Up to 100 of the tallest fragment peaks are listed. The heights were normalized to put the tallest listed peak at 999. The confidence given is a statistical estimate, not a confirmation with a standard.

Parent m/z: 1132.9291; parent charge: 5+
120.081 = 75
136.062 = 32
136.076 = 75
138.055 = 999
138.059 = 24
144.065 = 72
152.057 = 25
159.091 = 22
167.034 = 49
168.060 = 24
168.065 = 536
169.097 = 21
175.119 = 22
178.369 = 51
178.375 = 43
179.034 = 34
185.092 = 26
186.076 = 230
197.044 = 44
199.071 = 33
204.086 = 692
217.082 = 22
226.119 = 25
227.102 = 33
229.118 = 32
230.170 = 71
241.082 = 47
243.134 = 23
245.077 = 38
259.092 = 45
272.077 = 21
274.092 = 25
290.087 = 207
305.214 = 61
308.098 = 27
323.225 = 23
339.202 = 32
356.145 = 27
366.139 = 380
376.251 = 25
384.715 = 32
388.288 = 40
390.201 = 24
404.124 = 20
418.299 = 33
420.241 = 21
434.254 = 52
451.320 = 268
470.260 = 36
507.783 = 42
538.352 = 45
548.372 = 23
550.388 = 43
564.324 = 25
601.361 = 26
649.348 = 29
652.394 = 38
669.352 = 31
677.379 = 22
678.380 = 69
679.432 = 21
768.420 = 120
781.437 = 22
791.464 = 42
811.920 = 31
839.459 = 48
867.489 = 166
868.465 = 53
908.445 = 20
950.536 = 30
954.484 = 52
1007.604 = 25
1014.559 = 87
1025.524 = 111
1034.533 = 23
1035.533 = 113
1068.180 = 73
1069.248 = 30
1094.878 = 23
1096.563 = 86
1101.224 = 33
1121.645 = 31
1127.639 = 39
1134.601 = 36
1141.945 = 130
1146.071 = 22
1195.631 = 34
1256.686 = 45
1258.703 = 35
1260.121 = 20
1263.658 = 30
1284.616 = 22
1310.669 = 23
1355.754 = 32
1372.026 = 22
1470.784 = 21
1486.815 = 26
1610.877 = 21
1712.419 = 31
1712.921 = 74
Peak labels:
  451.320 y1
  538.352 y2
  652.394 y3
  781.437 y4
  1007.604 y6
  1121.645 y7
  1258.703 y8
  420.241 y8^3
  1486.815 y10
  376.251 b1
  138.055 HexNAc fragment
  144.065 HexNAc fragment
  168.065 HexNAc-2H2O
  186.076 HexNAc-H2O
  204.086 HexNAc
  290.087 NeuGc-H2O
  308.098 NeuGc
  366.139 HexHexNAc
  1141.945 Y1^3
  1263.658 Y3^3
  1610.877 Y0^2
  1712.419 Y1^2
  199.071 TD-H2O internal
  217.082 TD internal
  229.118 DL internal
  243.134 LE internal
  470.260 NLLE internal
  120.081 Imm-F
  159.091 Imm-W
  305.214 cleaved tag
  1712.921 Y1^2+i
Proposed peptide: [+304.2071]-AFEN[+2439.8416]VTDLQWLILDHNLLENSK[+304.2071]
Match probability: 90%
Formula: C226[13C]14H381N39[15N]4O111
Theoretical neutral mass: 5659.5842 Da
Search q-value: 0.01
Measured neutral mass: 5659.609 Da
Residues whose order the peaks leave open: F2-I12, L13-D14

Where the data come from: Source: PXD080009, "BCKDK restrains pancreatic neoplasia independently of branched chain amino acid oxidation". Species sampled: Mus musculus. Sample conditions: material: pancreas tissue; extract: phosphopeptide enrichment (Fe-NTA). Enzymatic digestion was performed using trypsin. Acquisition details: instrument Orbitrap Fusion Lumos, fragmentation HCD.